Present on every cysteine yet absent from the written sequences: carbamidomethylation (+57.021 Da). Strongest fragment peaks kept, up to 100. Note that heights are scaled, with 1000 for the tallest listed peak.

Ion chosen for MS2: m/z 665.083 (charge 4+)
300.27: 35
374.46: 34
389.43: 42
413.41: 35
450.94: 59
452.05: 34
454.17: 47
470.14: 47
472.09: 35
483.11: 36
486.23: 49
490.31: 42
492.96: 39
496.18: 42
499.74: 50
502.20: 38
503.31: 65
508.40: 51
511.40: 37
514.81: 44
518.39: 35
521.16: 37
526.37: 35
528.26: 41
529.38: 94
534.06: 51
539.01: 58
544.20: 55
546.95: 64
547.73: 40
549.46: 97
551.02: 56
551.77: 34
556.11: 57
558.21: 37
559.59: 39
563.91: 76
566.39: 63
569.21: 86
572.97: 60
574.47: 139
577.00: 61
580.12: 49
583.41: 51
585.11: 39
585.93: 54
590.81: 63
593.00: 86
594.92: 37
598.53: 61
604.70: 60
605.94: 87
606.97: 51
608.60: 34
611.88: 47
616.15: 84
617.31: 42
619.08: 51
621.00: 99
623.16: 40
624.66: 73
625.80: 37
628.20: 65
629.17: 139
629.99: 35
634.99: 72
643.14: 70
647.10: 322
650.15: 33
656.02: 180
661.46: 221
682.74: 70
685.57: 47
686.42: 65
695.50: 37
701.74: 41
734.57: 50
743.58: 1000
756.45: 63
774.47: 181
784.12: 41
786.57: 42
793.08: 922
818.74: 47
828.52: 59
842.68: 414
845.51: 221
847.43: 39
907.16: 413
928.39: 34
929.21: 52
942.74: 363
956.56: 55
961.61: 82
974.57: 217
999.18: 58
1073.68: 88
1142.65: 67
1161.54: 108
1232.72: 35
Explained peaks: 503.31 is y4, 529.38 is b14 3+, 549.46 is b9 2+, 574.47 is y5, 593.00 is b10 2+, 661.46 is y6, 743.58 is b13 2+, 774.47 is y7, 793.08 is b14 2+, 842.68 is b15 2+, 845.51 is y8, 907.16 is b16 2+, 942.74 is b17 2+, 956.56 is y9-H2O, 974.57 is y9, 1073.68 is y10, 1142.65 is b21 2+
Ranked matches:
1. RREQADQNVSADDVVEALSAELNK [99%]
PTMs: none; Matched intensity: 50%; Bond coverage: 11 of 23; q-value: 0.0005; Residues the ladder does not order: R1-V9, A11-D13, L22-K24

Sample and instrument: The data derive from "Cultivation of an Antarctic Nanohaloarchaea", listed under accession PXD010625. Sample details: run type: fraction series; organism: Candidatus Nanohaloarchaeum antarcticus with Halorubrum lacusprofundi (enrichment co-culture); material: cells (whole cell protein extract); extract: SDS-PAGE gel slice, in-gel trypsin digest; fraction: gel slice 175-315 kDa. Digestion was done with trypsin. Acquisition was done on Orbitrap Fusion Lumos. The fragment scans are low resolution (about ±0.5 m/z).